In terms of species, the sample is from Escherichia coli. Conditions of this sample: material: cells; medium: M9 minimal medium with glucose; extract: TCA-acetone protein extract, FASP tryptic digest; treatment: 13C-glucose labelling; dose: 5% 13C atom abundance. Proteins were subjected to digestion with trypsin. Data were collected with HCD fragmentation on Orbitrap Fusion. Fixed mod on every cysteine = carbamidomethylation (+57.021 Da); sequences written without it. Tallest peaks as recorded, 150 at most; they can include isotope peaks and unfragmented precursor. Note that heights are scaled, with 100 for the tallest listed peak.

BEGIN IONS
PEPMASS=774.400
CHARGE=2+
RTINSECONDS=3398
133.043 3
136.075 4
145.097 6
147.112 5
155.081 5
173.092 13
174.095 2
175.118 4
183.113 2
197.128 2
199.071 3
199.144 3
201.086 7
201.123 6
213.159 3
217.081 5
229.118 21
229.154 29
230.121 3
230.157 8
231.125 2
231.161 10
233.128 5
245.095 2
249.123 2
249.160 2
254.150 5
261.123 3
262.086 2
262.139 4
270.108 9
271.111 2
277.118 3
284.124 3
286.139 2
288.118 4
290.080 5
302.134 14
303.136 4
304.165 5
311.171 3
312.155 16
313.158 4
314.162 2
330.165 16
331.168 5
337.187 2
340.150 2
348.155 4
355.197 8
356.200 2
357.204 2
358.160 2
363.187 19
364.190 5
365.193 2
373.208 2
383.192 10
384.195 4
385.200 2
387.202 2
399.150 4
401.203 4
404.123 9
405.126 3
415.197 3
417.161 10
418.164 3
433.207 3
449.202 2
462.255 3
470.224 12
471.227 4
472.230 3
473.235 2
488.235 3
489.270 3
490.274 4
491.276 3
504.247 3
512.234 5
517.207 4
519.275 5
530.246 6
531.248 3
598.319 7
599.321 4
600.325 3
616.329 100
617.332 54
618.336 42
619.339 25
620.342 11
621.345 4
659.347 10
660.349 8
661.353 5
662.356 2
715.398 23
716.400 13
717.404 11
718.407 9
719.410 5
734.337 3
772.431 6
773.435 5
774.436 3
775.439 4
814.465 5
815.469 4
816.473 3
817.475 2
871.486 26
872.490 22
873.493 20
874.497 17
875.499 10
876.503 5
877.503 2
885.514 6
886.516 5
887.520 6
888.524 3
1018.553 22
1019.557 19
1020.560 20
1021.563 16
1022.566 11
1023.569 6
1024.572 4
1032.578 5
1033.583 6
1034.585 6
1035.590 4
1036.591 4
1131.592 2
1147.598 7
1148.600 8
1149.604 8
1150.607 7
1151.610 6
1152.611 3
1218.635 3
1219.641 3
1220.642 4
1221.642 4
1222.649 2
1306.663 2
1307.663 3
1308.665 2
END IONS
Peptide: LDTAEFGVVPGVTDK [99%]
Mods: none
Elemental formula: C69H110N16O24
Monoisotopic mass: 1546.7879 Da
Bonds covered: 13 of 14
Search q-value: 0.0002
Protein's organism: Escherichia coli
Measured neutral mass: 1546.785 Da
Stretches of unproven order: L1-D2
Marked peaks: 145.097: TA-CO internal, 147.112: y(1)+, 155.081: PG internal, 173.092: TA internal, 174.095: TA internal iso1, 197.128: VP internal, 199.071: DT-H2O internal, 199.144: VV internal, 201.086: AE internal, 201.123: a(2)+, 217.081: DT internal, 229.118: b(2)+, 230.121: b(2)+ iso1, 249.123: EF-CO internal, 254.150: VPG internal, 262.139: y(2)+, 270.108: DTA-H2O internal, 271.111: DTA-H2O internal iso1, 277.118: EF internal, 284.124: TAE-H2O internal, 288.118: DTA internal, 302.134: TAE internal, 303.136: TAE internal iso1, 304.165: FGV internal, 312.155: b(3)-H2O+, 313.158: b(3)-H2O+ iso1, 330.165: b(3)+, 331.168: b(3)+ iso1, 348.155: AEF internal, 355.197: PGVT internal, 356.200: PGVT internal iso1, 363.187: y(3)+, 364.190: y(3)+ iso1, 365.193: y(3)+ iso2, 373.208: a(4)+, 383.192: b(4)-H2O+, 384.195: b(4)-H2O+ iso1, 401.203: b(4)+, 417.161: DTAE internal, 418.164: DTAE internal iso1, 433.207: EFGV internal, 449.202: TAEF internal, 462.255: y(4)+, 470.224: PGVTD internal, 471.227: PGVTD internal iso1, 512.234: b(5)-H2O+, 519.275: y(5)+, 530.246: b(5)+, 531.248: b(5)+ iso1, 598.319: y(6)-H2O+, 599.321: y(6)-H2O+ iso1, 600.325: y(6)-H2O+ iso2, 616.329: y(6)+, 617.332: y(6)+ iso1, 618.336: y(6)+ iso2, 619.339: y(6)+ iso3, 715.398: y(7)+, 716.400: y(7)+ iso1, 717.404: y(7)+ iso2, 718.407: y(7)+ iso3, 734.337: b(7)+, 814.465: y(8)+, 815.469: y(8)+ iso1, 816.473: y(8)+ iso2, 817.475: y(8)+ iso3, 871.486: y(9)+, 872.490: y(9)+ iso1, 873.493: y(9)+ iso2, 874.497: y(9)+ iso3, 1018.553: y(10)+, 1019.557: y(10)+ iso1, 1020.560: y(10)+ iso2, 1021.563: y(10)+ iso3, 1147.598: y(11)+, 1148.600: y(11)+ iso1, 1149.604: y(11)+ iso2, 1150.607: y(11)+ iso3, 1218.635: y(12)+, 1219.641: y(12)+ iso1, 1220.642: y(12)+ iso2, 1221.642: y(12)+ iso3
Another precursor seems to contribute: CENLFILPASQTR, 2+, precursor 774.90. Ions: 175.118: y(1)+, 290.080: b(2)+, 404.123: b(3)+, 517.207: b(4)+, 659.347: y(6)+, 772.431: y(7)+, 885.514: y(8)+, 1032.578: y(9)+